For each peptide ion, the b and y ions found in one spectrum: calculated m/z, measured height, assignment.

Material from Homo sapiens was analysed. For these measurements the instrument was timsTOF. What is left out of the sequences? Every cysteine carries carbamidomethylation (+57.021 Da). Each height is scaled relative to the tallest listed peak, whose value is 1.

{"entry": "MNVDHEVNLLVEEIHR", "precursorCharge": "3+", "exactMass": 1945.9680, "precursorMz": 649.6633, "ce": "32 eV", "mz_array": [782.4155, 312.1779, 683.3471, 1052.4829, 554.3045, 526.7451, 448.2534, 851.4496, 939.3989, 391.7114, 425.2619, 470.2031, 895.4996, 342.1772, 1264.6354, 675.8724, 744.4019, 583.2872, 801.9153, 1122.6266, 908.4710, 825.3560, 1165.5670, 1008.5837, 597.2449, 726.2875, 1487.7965], "intensity_array": [1.000, 0.948, 0.742, 0.728, 0.725, 0.689, 0.472, 0.445, 0.393, 0.335, 0.286, 0.280, 0.258, 0.242, 0.239, 0.223, 0.220, 0.217, 0.217, 0.212, 0.201, 0.195, 0.195, 0.181, 0.093, 0.093, 0.069], "assignment": ["y6+", "y2+", "y5+", "b9+", "y4+", "b9++", "y7++", "y14++", "b8+", "y6++", "y3+", "b8++", "y7+", "y5++", "b11+", "y11++", "y12++", "b10++", "y13++", "y9+", "y15++", "b7+", "b10+", "y8+", "b5+", "b6+", "y12+"]}

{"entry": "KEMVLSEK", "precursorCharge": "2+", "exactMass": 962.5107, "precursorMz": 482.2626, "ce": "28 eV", "mz_array": [835.4230, 706.3804, 258.1448, 817.4124, 575.3399, 276.1554, 476.2715, 363.1874, 389.1853, 488.2537, 601.3378, 688.3698], "intensity_array": [1.000, 0.653, 0.505, 0.468, 0.455, 0.437, 0.415, 0.334, 0.331, 0.207, 0.201, 0.164], "assignment": ["y7+", "y6+", "b2+", "b7+", "y5+", "y2+", "y4+", "y3+", "b3+", "b4+", "b5+", "b6+"]}

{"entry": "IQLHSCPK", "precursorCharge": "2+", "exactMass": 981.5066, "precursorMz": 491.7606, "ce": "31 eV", "mz_array": [628.2872, 741.3712, 491.2282, 869.4298, 244.1656, 242.1499, 404.1962, 739.3556, 355.2340, 579.3250, 492.2929], "intensity_array": [1.000, 0.962, 0.879, 0.590, 0.552, 0.396, 0.296, 0.292, 0.258, 0.220, 0.147], "assignment": ["y5+", "y6+", "y4+", "y7+", "y2+", "b2+", "y3+", "b6+", "b3+", "b5+", "b4+"]}

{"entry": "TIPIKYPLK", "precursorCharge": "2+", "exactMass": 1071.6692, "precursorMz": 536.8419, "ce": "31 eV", "mz_array": [858.5447, 761.4920, 357.2496, 648.4079, 520.3130, 813.4869, 926.5710, 260.1969, 716.4341], "intensity_array": [1.000, 0.993, 0.602, 0.334, 0.312, 0.282, 0.223, 0.193, 0.156], "assignment": ["y7+", "y6+", "y3+", "y5+", "y4+", "b7+", "b8+", "y2+", "b6+"]}

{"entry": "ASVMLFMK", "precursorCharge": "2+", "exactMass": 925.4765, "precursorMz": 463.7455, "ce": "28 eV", "mz_array": [425.2217, 669.3463, 538.3058, 768.4147, 258.1448, 278.1533, 855.4467, 502.2694], "intensity_array": [1.000, 0.562, 0.495, 0.332, 0.304, 0.304, 0.304, 0.148], "assignment": ["y3+", "y5+", "y4+", "y6+", "b3+", "y2+", "y7+", "b5+"]}

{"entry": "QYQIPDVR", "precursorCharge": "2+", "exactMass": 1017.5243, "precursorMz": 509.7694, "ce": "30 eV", "mz_array": [486.2671, 727.4097, 274.1874, 599.3511, 890.4730, 389.2143, 745.3516, 844.4199, 292.1292, 420.1878], "intensity_array": [1.000, 0.524, 0.414, 0.357, 0.222, 0.208, 0.184, 0.165, 0.149, 0.098], "assignment": ["y4+", "y6+", "y2+", "y5+", "y7+", "y3+", "b6+", "b7+", "b2+", "b3+"]}

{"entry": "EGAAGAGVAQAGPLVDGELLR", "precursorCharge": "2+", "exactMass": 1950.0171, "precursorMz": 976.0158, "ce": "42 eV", "mz_array": [386.1670, 883.4268, 587.3511, 702.3781, 1338.7375, 514.2256, 812.3897, 613.2940, 258.1085, 1267.7004, 1249.6536, 1494.8275, 1139.6418, 457.2041, 1068.6047, 1364.6804, 940.4483, 801.4465, 1011.5833, 684.3311], "intensity_array": [1.000, 0.924, 0.887, 0.849, 0.849, 0.745, 0.745, 0.623, 0.594, 0.576, 0.509, 0.509, 0.490, 0.472, 0.472, 0.415, 0.330, 0.321, 0.311, 0.302], "assignment": ["b5+", "b11+", "y5+", "y6+", "y13+", "b7+", "b10+", "b8+", "b3+", "y12+", "b15+", "y15+", "y11+", "b6+", "y10+", "b16+", "b12+", "y7+", "y9+", "b9+"]}

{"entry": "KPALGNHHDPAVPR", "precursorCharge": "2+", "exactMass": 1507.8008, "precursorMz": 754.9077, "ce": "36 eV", "mz_array": [272.1717, 928.4748, 539.3300, 855.4584, 970.4854, 791.4159], "intensity_array": [1.000, 0.783, 0.667, 0.507, 0.507, 0.478], "assignment": ["y2+", "y8+", "y5+", "b8+", "b9+", "y7+"]}

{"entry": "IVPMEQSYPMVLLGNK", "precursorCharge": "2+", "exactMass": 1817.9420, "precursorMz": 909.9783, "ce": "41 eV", "mz_array": [871.5070, 318.1772, 431.2613, 310.2125, 1121.6023, 1501.7793, 570.2956, 1606.7968, 643.4138, 948.4495, 544.3453, 698.3542, 785.3862, 1249.6609, 1034.5703, 1388.6953, 1176.5427, 1275.6112, 1378.7035], "intensity_array": [1.000, 0.955, 0.786, 0.734, 0.624, 0.617, 0.571, 0.545, 0.532, 0.487, 0.474, 0.474, 0.468, 0.428, 0.253, 0.240, 0.227, 0.214, 0.214], "assignment": ["y8+", "y3+", "y4+", "b3+", "y10+", "b13+", "b5+", "y14+", "y6+", "b8+", "y5+", "b6+", "b7+", "y11+", "y9+", "b12+", "b10+", "b11+", "y12+"]}

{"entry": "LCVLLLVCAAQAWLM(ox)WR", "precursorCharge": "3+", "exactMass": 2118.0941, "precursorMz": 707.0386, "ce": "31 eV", "mz_array": [873.9628, 486.2745, 760.8787, 923.4969, 274.1220], "intensity_array": [1.000, 0.707, 0.533, 0.467, 0.440], "assignment": ["y14++", "b4+", "y12++", "y15++", "b2+"]}

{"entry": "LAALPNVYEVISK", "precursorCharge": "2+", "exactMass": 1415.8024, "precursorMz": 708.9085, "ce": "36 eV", "mz_array": [1048.5674, 256.1656, 738.4033, 369.2496, 1232.6885, 234.1448, 347.2289, 951.5146, 842.4771, 1161.6514, 575.3399, 837.4716, 466.3024, 1070.5880, 446.2973, 679.4138, 1183.6721, 185.1284, 971.5197, 580.3453, 1303.7256], "intensity_array": [1.000, 0.450, 0.130, 0.112, 0.090, 0.068, 0.067, 0.062, 0.059, 0.059, 0.057, 0.048, 0.042, 0.035, 0.032, 0.028, 0.025, 0.025, 0.017, 0.013, 0.010], "assignment": ["y9+", "b3+", "y6+", "b4+", "y11+", "y2+", "y3+", "y8+", "b8+", "y10+", "y5+", "y7+", "b5+", "b10+", "y4+", "b7+", "b11+", "b2+", "b9+", "b6+", "y12+"]}

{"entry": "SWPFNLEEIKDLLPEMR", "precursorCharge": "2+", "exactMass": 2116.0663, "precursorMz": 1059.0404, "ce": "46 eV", "mz_array": [645.3389, 758.4229, 1114.6289, 532.2548, 274.1186, 745.3668, 306.1594, 1001.5448, 1243.6715], "intensity_array": [1.000, 0.829, 0.671, 0.589, 0.568, 0.343, 0.322, 0.294, 0.226], "assignment": ["y5+", "y6+", "y9+", "y4+", "b2+", "b6+", "y2+", "y8+", "y10+"]}

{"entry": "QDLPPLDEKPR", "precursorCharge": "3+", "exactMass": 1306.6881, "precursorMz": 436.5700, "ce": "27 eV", "mz_array": [476.2665, 427.7402, 400.2667, 532.8086, 357.1768, 644.3362, 529.3093, 951.5258, 567.2955, 272.1717, 322.6718, 757.4203, 590.3220, 551.2824, 244.0928, 854.4730, 454.2296], "intensity_array": [1.000, 0.444, 0.395, 0.346, 0.299, 0.272, 0.248, 0.232, 0.225, 0.219, 0.214, 0.208, 0.188, 0.172, 0.087, 0.087, 0.080], "assignment": ["y8++", "y7++", "y3+", "y9++", "b3+", "y5+", "y4+", "y8+", "b10++", "y2+", "y5++", "y6+", "y10++", "b5+", "b2+", "y7+", "b4+"]}

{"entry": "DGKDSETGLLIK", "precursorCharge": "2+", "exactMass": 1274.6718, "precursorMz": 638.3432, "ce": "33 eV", "mz_array": [773.4767, 543.3865, 860.5088, 975.5357, 1016.4895, 1129.5735, 644.4341, 790.3214, 903.4054, 632.2522], "intensity_array": [1.000, 0.787, 0.713, 0.606, 0.596, 0.596, 0.575, 0.542, 0.542, 0.436], "assignment": ["y7+", "y5+", "y8+", "y9+", "b10+", "b11+", "y6+", "b8+", "b9+", "b6+"]}